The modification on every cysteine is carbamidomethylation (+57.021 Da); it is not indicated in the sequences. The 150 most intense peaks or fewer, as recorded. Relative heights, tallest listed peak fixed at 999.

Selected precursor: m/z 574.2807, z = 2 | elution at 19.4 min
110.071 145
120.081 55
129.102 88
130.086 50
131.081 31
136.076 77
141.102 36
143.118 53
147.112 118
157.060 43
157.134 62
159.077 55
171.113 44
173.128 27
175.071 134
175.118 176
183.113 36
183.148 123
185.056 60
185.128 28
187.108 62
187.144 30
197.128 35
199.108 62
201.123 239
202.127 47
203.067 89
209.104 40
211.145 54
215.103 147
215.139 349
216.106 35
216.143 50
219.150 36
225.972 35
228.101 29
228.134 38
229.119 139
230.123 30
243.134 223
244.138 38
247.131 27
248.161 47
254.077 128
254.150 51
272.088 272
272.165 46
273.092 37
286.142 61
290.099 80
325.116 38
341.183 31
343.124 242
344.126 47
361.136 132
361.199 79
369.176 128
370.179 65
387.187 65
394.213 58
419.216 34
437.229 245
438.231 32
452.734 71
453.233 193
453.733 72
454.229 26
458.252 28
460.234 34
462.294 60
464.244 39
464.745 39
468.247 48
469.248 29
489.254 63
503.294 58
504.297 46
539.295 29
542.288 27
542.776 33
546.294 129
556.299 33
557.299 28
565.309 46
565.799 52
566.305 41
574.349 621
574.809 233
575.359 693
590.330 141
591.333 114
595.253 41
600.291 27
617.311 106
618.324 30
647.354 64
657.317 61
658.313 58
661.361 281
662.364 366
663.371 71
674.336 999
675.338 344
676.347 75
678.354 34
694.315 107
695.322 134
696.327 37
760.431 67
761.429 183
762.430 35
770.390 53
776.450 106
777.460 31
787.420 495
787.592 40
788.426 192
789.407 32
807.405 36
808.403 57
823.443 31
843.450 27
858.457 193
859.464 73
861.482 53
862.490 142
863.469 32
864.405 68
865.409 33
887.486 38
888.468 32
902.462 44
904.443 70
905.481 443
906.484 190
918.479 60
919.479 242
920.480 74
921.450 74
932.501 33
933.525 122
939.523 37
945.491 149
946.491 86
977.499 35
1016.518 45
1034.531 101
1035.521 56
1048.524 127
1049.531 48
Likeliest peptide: DSSALGQQWR
Estimated probability: 99%
Theoretical neutral mass: 1146.5418 Da
Bonds covered: 8 of 9
Protein's organism: Scophthalmus maximus
Matched peaks: 175.071 -> a2; 175.118 -> y1; 185.056 -> b2-H2O; 203.067 -> b2; 272.088 -> b3-H2O; 273.092 -> b3-H2O isotope; 290.099 -> b3; 343.124 -> b4-H2O; 344.126 -> b4-H2O isotope; 361.136 -> b4; 361.199 -> y2; 394.213 -> y6^2+; 464.244 -> y8-H2O^2+; 464.745 -> y8-H2O^2+ isotope; 489.254 -> y3; 600.291 -> y4-NH3; 617.311 -> y4; 657.317 -> y5-NH3; 674.336 -> y5; 675.338 -> y5 isotope; 676.347 -> y5 2nd isotope; 770.390 -> y6-NH3; 787.420 -> y6; 788.426 -> y6 isotope; 858.457 -> y7; 859.464 -> y7 isotope; 945.491 -> y8; 946.491 -> y8 isotope
Apparently also in the isolation window: VDATVASGLASR [z=2] - 215.103 -> b2; 286.142 -> b3; 387.187 -> b4; 503.294 -> y5; 590.330 -> y6; 661.361 -> y7; 760.431 -> y8; 861.482 -> y9

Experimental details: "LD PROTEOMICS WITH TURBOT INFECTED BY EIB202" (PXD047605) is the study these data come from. The sample was sourced from Scophthalmus maximus. Experimental condition: material: liver lipid droplets; time: 48 hours post-injection; treatment: PBS injection (control). Cleaved with trypsin. Note that the data were acquired on Q Exactive HF with HCD fragmentation.